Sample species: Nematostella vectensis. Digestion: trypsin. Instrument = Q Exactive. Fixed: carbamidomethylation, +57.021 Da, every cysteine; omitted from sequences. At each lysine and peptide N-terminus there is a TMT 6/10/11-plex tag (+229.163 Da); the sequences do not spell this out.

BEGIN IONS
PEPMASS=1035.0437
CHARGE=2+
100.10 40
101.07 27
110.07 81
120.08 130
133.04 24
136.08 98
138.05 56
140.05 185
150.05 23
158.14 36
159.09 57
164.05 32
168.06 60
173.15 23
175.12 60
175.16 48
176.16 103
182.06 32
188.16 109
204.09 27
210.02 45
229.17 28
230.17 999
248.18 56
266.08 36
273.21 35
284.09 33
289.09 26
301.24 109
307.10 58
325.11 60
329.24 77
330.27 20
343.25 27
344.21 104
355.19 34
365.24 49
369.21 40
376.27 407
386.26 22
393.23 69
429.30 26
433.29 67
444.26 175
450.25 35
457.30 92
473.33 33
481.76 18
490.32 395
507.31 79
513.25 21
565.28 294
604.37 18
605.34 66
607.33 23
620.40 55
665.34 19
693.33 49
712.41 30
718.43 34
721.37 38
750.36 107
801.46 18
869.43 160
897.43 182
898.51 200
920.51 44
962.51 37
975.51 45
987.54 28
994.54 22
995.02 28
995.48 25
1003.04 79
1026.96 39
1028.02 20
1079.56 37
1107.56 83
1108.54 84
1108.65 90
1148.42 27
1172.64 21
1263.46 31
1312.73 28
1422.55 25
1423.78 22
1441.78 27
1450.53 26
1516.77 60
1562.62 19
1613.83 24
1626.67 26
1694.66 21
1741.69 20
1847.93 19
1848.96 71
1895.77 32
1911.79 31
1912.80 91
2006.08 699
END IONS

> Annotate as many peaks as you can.
y1 +K (376.27); y2 +G (433.29); y3 +G (490.32); y4 +D (605.34); y5 +I (718.43); y7 +PM(ox) (962.51); y7^2 (481.76); y9 +PL (1172.64); b1 +Y (393.23); b2 +G (450.25); b3 +D (565.28); b4 +Q (693.33); b5 +G (750.36); b6 +F (897.43); b8 +PL (1107.56); y6-CH4SO (801.46); y7-CH4SO (898.51); y9-CH4SO (1108.65); a1 (365.24); a4 (665.34); a6 (869.43); p-CH4SO^2 (1003.04); imm(Q) (101.07); imm(F) (120.08); imm(Y) (136.08); cleaved tag (230.17)

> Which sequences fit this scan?
YGDQGFPLPM(ox)IDGGK (confidence 0.99)

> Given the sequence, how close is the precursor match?
The error is +1.1 ppm, given a calculated m/z of 1035.0425.